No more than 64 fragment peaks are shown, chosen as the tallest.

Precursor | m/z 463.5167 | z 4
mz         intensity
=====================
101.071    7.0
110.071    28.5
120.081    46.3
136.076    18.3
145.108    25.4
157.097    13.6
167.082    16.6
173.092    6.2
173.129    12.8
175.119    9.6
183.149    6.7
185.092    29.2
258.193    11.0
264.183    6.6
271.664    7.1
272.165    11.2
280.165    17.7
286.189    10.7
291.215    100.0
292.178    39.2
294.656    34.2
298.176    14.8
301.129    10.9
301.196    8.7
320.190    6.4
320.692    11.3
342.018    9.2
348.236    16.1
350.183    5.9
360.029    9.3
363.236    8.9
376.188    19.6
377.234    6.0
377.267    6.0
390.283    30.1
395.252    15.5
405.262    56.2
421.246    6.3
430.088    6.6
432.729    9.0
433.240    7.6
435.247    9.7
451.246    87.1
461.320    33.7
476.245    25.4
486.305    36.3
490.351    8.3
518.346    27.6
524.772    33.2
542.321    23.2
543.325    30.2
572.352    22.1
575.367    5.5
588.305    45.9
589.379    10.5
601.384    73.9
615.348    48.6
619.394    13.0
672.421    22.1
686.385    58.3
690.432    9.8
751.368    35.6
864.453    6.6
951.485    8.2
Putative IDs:
1. (+144.10)-FIITALPSIYHC(+57.02)K(+144.10), secure
Molecular formula: C82[13C]6H139N19[15N]2O20S | Calculated mass: 1850.0368 Da | Precursor mass error: +0.5 ppm | Protein: Thioredoxin-related transmembrane protein 1 (Tmx1, Q8VBT0) | Location: 95-107 | Precursor neutral mass: 1850.038 Da | Order not fixed by the main ion series: none
Annotation: 110.071 = H immonium | 120.081 = F immonium | 136.076 = Y immonium | 145.108 = tag ion | 157.097 = PS-CO internal | 167.082 = PS-H2O internal | 173.092 = TA internal | 185.092 = PS internal | 264.183 = a1 | 280.165 = LPS-H2O internal | 291.215 = y1 | 292.178 = b1 | 294.656 = y3^2 | 298.176 = LPS internal | 301.129 = YH internal | 350.183 = y7^3 | 376.188 = y4^2 | 377.267 = a2 | 405.262 = b2 | 432.729 = y5^2 | 451.246 = y2 | 476.245 = y6^2 | 490.351 = a3 | 518.346 = b3 | 524.772 = y7^2 | 588.305 = y3 | 601.384 = b4-H2O | 619.394 = b4 | 672.421 = b5-H2O | 690.432 = b5 | 751.368 = y4 | 864.453 = y5 | 951.485 = y6

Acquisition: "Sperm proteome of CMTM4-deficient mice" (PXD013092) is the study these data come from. Sample from Mus musculus. Sample details: material: sperm; itraq mix: Cmtm4 knockout and wild type. Cleaved with trypsin. The measurements were made on Q Exactive.